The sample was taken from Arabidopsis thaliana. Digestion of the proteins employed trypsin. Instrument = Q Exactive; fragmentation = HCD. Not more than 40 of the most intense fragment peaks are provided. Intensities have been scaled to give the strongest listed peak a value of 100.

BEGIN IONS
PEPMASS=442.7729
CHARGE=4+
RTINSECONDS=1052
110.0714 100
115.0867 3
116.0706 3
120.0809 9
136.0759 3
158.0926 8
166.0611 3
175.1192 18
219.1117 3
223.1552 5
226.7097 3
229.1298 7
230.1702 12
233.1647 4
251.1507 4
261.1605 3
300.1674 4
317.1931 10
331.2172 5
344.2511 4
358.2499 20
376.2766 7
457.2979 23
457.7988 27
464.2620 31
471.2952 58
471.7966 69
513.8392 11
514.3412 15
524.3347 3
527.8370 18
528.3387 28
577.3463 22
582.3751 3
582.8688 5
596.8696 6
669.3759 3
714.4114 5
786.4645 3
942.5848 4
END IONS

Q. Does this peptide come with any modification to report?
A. Yes, this peptide has a TMT 6/10/11-plex tag on the N-terminus and a TMT 6/10/11-plex tag on K1.

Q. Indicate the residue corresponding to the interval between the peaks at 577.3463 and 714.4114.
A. A gap of 137.0651 fits histidine (H), residue mass 137.0589.

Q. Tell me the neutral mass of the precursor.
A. The expression (m/z − 1.00728) × 4 evaluates to 1767.062 Da.

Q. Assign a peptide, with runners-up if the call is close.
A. (tmt)-K(tmt)QPEIHLFAAR
Certainty: fairly high, 90%
Not ruled out: nothing close

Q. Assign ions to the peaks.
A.
ion	m/z
H immonium	110.07
F immonium	120.08
y_1-NH3	158.09
y_1	175.12
FA internal	219.11
IH-CO internal	223.16
y_2-NH3	229.13
cleaved tag	230.17
LF-CO internal	233.16
IH internal	251.15
LF internal	261.16
y_3-NH3	300.17
y_3	317.19
b_2^2	358.25
y_4	464.26
b_4^2	471.30
b_5^2	527.84
y_5	577.35
y_6	714.41

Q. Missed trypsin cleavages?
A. Yes, 1: after K1.

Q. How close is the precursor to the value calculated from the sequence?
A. The m/z should be 442.7713 in theory, so the error is +3.6 ppm.

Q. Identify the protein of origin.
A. Pre-mRNA-processing factor 39-1 (PRP39-1, Q93ZR3), residues 428 to 438 (shared; other genes: 5).